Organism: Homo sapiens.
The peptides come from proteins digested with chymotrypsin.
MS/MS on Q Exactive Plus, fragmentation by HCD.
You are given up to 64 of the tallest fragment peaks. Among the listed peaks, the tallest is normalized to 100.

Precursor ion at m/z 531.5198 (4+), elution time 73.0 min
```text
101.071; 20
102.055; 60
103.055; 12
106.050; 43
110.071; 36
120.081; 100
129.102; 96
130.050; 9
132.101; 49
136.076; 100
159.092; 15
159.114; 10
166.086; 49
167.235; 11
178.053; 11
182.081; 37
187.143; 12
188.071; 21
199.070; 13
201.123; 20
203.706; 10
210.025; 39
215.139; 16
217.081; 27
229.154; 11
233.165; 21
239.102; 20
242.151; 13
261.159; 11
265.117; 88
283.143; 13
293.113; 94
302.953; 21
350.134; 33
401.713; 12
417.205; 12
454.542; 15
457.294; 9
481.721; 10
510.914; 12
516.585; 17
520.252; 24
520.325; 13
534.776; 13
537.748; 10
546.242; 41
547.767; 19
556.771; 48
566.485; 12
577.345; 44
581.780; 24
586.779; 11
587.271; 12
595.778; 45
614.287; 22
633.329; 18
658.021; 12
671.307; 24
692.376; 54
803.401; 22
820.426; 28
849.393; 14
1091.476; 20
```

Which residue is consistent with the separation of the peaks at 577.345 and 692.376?
The observed gap, 115.031, agrees with the residue mass of aspartate (D), 115.027.

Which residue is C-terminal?
Phenylalanine [F].

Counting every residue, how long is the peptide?
It contains 19 residues.

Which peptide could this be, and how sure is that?
TKTKGDSDEEVIQDGVRVF
Estimated confidence: very strong
Competing matches: -

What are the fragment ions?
{"imm(Q)": 101.071, "imm(E)": 102.055, "imm(F)": 120.081, "y1": 166.086, "y7-H2O++": 401.713, "b8++": 417.205, "b9++": 481.721, "y4": 520.325, "b10++": 546.242, "y5": 577.345, "b11-H2O++": 586.779, "b11-NH3++": 587.271, "b11++": 595.778, "y6": 692.376, "y7-NH3": 803.401, "y7": 820.426, "b10": 1091.476}

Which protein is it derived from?
Iron-sulfur cluster assembly 1 homolog, mitochondrial (ISCA1, Q9BUE6), residues 67 to 85.

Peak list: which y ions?
y1, y4, y5, y6 and y7.

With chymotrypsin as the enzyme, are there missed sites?
Zero missed sites.

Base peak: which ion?
m/z 120.081 = imm(F); the immonium ion of phenylalanine.